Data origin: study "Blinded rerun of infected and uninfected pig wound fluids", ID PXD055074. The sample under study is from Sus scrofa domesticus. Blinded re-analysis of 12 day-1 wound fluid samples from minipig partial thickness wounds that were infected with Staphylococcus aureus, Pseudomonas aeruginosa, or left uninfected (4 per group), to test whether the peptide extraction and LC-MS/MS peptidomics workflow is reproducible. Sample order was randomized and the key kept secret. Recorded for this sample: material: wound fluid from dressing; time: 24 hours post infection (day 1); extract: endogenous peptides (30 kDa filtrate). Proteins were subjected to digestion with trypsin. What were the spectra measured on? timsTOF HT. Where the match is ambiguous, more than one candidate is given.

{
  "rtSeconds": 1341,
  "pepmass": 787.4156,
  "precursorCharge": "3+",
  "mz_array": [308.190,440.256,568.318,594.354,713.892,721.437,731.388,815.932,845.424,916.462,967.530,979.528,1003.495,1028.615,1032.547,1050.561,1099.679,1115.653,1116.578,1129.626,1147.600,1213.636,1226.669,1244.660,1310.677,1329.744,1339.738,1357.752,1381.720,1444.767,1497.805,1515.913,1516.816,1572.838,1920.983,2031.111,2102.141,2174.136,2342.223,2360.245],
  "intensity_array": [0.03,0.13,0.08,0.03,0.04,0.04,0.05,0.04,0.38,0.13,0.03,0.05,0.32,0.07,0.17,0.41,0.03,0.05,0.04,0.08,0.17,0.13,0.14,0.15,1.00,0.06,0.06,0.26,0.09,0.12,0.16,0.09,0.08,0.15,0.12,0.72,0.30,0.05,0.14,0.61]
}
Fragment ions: 440.256 (y4) | 568.318 (y5 +Q) | 731.388 (y6 +Y) | 845.424 (y8 +GG) | 916.462 (y9 +A) | 1003.495 (y10 +S) | 1116.578 (y11 +I) | 1213.636 (y12 +P) | 1310.677 (y13 +P) | 1381.720 (y14 +A) | 967.530 (y19^2+) | 2031.111 (y20 +P) | 2102.141 (y21 +A) | 979.528 (b9) | 1050.561 (b10 +A) | 1147.600 (b11 +P) | 1244.660 (b12 +P) | 1357.752 (b13 +I) | 1444.767 (b14 +S) | 1572.838 (b16 +AG) | 1920.983 (b19 +GYQ) | 2174.136 (b21 +PR) | 1032.547 (b10-H2O) | 1226.669 (b12-H2O) | 1339.738 (b13-H2O) | 713.892 (b14-H2O^2+) | 1497.805 (b15-H2O) | 1329.744 (a13) | 2360.245 (parent)
Proposed peptide: EEAPSLRPVAPPISAGGYQPRPA 0.99
Elemental formula: C105H166N30O32
Monoisotopic mass: 2359.2284 Da
Error: -1.5 ppm
Bonds covered: 15 of 22
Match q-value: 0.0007
Observed mass: 2359.225 Da
Order not fixed by the main ion series: S5-V9, P20-R21, P22-A23